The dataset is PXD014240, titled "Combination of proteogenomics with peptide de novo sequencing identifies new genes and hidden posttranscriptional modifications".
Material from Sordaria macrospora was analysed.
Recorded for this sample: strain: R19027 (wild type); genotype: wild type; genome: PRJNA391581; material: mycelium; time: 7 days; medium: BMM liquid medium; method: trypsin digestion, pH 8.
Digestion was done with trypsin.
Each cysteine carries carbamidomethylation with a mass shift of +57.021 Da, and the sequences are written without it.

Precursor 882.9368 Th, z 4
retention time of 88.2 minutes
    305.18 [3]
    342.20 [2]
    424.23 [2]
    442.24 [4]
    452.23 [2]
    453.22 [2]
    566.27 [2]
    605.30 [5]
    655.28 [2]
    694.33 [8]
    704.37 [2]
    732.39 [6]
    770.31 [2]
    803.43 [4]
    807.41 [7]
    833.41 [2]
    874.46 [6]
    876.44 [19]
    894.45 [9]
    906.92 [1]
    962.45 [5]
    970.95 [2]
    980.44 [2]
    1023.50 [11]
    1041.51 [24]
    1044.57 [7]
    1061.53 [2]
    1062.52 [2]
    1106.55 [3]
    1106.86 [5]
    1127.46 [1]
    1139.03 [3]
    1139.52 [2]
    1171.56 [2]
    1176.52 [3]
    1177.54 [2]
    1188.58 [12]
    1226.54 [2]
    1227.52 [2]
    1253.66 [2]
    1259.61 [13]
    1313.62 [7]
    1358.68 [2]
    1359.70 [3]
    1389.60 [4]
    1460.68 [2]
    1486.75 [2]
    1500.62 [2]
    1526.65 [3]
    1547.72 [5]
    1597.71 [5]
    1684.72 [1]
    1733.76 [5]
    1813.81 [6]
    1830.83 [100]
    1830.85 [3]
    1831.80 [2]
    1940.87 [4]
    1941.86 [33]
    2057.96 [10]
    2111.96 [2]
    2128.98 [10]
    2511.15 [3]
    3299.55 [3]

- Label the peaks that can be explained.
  {"1830.83": "y16", "1941.86": "y17-17", "2128.98": "y19", "2057.96": "y18", "694.33": "int(PPAWNQ)", "1313.62": "y11", "1813.81": "y16-17", "1547.72": "y13", "605.30": "y5", "1733.76": "y15", "962.45": "y8", "1940.87": "y17-18", "442.24": "y4", "3299.55": "y29-17", "305.18": "y3", "1061.53": "y9", "970.95": "y17-18^2+", "2111.96": "y19-17", "566.27": "int(PPAWN)", "704.37": "y6", "1253.66": "b11", "655.28": "int(PGESFH)", "1460.68": "y12", "452.23": "int(PPAW)", "833.41": "y7", "424.23": "y4-18", "453.22": "int(SFFA)", "906.92": "y16-18^2+"}

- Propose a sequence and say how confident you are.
  VIPPAWNQLSFFAVQPGESFHDVEEVYHASK
Chance of being right: 99%
Lower-ranked matches: none
Probably mixed in: LIDLGKPPIDINEALGIAAPVSGSASK (3+), giving b3 342.20, y8 732.39, y9 803.43, y10 874.46, y12 1044.57